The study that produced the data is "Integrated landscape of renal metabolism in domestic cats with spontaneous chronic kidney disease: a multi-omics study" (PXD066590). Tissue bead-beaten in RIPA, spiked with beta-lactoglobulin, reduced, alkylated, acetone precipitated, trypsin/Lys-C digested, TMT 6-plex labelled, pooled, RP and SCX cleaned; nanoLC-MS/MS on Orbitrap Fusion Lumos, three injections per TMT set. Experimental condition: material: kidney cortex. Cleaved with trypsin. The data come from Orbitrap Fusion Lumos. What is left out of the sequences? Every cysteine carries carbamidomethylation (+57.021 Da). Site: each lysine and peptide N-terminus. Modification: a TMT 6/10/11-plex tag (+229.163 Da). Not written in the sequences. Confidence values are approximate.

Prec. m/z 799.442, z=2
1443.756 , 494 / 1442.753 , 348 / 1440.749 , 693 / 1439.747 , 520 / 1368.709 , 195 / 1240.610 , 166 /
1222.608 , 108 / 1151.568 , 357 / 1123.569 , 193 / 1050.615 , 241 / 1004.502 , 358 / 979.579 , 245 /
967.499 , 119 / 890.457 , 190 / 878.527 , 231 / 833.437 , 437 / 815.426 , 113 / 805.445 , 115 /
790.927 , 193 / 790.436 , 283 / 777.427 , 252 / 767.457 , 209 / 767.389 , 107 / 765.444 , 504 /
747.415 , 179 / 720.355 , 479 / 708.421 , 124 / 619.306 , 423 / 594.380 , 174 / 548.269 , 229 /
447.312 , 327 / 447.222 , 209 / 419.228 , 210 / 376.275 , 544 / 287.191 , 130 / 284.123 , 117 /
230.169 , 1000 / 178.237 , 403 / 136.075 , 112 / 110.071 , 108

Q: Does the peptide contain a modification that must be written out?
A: The answer is no.

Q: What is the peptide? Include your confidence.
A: GCTATLGNFAK
How sure: near certain, 99%
Alternatives: none close

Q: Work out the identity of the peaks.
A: 230.169: whole tag, 376.275: y1, 765.444: y5, 720.355: b5, 833.437: b6, 619.306: b4, 1004.502: b8, 1151.568: b9, 447.312: y2, 790.436: p-H2O++, 979.579: y7, 1050.615: y8, 878.527: y6, 548.269: b3, 419.228: a2, 447.222: b2, 790.927: p-NH3++, 1123.569: a9, 890.457: b7, 594.380: y3, 287.191: b1, 708.421: y4, 805.445: a6, 815.426: b6-H2O, 1222.608: b10

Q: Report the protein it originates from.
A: Small ribosomal subunit protein uS5 (RPS2, A0ABI7WAC1), residues 244 to 254.

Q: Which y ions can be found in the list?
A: y1, y2, y3, y4, y5, y6, y7 and y8.